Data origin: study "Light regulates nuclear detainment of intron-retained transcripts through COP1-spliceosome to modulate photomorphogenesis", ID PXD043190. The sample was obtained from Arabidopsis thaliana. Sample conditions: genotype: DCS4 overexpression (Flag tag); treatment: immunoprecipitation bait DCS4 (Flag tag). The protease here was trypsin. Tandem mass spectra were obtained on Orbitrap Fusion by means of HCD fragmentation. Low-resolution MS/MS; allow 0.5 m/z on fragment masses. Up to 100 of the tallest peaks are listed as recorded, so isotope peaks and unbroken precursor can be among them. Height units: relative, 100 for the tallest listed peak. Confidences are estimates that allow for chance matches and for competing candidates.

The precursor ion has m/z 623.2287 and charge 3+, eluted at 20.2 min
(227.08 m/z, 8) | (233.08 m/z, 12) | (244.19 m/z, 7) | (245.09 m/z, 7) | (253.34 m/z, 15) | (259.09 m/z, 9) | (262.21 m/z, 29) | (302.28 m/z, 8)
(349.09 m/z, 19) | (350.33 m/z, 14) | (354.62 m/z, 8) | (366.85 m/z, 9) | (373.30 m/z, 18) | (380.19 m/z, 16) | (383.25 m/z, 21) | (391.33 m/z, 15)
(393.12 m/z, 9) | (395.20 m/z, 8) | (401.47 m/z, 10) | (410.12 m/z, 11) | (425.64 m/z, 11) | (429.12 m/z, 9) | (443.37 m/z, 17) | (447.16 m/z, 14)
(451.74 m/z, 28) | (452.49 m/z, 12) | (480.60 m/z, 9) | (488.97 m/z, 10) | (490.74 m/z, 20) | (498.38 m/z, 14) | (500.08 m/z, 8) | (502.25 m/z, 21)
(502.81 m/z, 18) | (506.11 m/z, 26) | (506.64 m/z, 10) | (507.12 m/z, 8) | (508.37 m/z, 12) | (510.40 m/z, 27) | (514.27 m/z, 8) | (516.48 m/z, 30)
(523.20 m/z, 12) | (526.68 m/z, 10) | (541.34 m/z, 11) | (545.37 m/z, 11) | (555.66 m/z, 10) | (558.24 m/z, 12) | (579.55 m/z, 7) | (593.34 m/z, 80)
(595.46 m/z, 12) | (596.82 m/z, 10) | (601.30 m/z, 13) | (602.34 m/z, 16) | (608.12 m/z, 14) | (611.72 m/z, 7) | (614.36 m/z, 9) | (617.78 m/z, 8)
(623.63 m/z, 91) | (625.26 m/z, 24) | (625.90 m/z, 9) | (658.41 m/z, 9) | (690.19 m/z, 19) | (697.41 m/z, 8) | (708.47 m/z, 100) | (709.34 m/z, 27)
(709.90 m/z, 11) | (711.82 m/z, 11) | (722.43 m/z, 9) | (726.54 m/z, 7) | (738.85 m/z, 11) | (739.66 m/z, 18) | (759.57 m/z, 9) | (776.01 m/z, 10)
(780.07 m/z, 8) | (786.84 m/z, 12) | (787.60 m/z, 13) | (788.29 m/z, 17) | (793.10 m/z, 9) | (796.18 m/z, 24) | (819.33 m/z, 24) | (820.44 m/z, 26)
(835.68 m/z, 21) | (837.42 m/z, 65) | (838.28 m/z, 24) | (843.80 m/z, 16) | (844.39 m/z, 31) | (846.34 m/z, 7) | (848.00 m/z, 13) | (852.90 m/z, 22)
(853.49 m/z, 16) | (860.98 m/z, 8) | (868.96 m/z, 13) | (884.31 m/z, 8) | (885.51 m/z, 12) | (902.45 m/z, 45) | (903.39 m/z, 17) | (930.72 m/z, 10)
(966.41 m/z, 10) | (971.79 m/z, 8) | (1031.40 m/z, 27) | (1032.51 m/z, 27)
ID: YNDHAGEDEEDSDEDK [very strong, 99%]
Mods: none; Molecular formula: C73H102N20O38; Matched intensity: 33%; Cleavages seen: 9 of 15; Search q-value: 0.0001; Precursor neutral mass: 1866.664 Da
Matched peaks: y2-18 (244.19) | y2 (262.21) | y3-18 (373.30) | y3 (391.33) | b8^2 (451.74) | b9^2 (516.48) | y9^2 (541.34) | y5 (593.34) | b5 (601.30) | b6 (658.41) | y6 (708.47) | y6 iso1 (709.34) | y7 (837.42) | y7 iso1 (838.28) | b8-18 (884.31) | b8 (902.45) | b8 iso1 (903.39) | y8 (966.41) | b9 (1031.40)